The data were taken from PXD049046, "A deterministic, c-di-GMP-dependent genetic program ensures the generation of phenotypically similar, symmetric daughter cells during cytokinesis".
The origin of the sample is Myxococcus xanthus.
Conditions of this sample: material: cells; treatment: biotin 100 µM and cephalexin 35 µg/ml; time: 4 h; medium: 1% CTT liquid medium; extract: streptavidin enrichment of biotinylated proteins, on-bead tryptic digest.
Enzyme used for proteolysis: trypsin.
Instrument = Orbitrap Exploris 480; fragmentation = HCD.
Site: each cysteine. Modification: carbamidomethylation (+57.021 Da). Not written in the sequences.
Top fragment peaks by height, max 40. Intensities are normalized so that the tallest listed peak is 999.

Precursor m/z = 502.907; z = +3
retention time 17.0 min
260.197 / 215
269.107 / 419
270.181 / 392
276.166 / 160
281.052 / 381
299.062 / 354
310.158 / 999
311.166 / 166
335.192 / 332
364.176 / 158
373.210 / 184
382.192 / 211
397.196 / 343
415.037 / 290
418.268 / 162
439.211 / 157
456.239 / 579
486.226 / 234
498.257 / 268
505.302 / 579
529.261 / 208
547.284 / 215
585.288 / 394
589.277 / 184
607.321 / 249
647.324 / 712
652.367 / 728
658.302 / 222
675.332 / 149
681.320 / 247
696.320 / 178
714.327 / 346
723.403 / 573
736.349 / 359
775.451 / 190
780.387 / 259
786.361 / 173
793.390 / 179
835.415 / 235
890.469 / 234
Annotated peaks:
* 335.192 = y3+
* 498.257 = y4+
* 585.288 = y5+
* 714.327 = y6+
* 269.107 = b2+
* 382.192 = b3+
* 439.211 = b4+
* 793.390 = b5+
* 397.196 = b5++
* 696.320 = y6-H2O+
* 364.176 = b3-H2O+
Potential peptides:
  HMIGK[Biotin]ESYSTK - probable, 90%
Formula: C65H103N17O20S2 | Calculated mass: 1505.7007 Da | Organism: Myxococcus xanthus | Neutral mass: 1505.699 Da